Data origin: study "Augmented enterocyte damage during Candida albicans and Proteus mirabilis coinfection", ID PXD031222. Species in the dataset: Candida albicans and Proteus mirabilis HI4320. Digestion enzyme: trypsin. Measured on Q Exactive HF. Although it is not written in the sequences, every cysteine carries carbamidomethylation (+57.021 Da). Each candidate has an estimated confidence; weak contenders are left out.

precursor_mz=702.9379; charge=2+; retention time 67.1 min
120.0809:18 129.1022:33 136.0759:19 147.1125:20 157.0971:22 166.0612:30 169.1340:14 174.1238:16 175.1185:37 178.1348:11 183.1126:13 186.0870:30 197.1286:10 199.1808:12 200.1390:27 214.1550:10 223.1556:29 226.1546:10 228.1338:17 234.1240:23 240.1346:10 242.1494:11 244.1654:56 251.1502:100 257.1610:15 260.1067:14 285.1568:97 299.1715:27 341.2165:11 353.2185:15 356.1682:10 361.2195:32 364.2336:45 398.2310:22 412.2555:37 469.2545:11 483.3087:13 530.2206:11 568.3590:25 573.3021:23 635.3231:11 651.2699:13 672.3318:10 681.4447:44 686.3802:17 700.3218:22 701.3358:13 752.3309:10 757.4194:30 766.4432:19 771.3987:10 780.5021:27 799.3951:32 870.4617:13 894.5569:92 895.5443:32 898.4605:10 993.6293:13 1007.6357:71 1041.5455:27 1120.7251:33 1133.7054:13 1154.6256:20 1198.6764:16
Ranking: {"VGQLLNVLRPAPK": "secure"}
Chemical formula: C64H113N19O16
Error: -0.0 ppm
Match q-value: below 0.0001
From protein: Dihydrofolate synthase/folylpolyglutamate synthase (folC, B4EZF4)
Position in protein: 39-51
Taxon: Proteus mirabilis
Neutral mass: 1403.861 Da
Stretches of unproven order: V1-G2, P10-A11
Matched peaks: a_2 129.10 | y_1 147.11 | b_2 157.10 | y_2-H2O 226.15 | y_2 244.17 | a_3 257.16 | b_3 285.16 | GQL internal 299.17 | LLN internal 341.22 | y_4 412.26 | y_5 568.36 | y_6 681.44 | y_7 780.50 | y_8 894.56 | b_9 993.63 | y_9 1007.64 | y_10 1120.73